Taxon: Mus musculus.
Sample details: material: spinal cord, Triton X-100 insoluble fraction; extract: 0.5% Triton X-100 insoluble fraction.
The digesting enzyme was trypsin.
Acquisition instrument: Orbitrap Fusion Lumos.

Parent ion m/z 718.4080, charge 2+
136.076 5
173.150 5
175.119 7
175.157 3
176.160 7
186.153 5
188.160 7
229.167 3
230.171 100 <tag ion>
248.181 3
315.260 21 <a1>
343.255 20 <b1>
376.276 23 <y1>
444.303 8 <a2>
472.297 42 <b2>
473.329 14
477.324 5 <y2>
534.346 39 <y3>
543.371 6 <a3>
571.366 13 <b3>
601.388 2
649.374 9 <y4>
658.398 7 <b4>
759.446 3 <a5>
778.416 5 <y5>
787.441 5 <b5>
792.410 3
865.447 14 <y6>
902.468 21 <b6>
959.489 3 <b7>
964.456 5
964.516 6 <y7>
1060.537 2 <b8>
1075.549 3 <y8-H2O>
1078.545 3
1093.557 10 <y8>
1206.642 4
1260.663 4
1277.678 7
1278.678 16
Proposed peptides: {"[TMT6plex]-IEVSEDGTK[TMT6plex]": "secure, 99%"}
Molecular formula: C56[13C]8H108N12[15N]2O22 | Explained intensity: 78% | Cleavages seen: 8 of 8 | From protein: Glia-derived nexin (Serpine2, Q07235) | Taxon: Mus musculus | Observed mass: 1434.801 Da | Order not fixed by the main ion series: none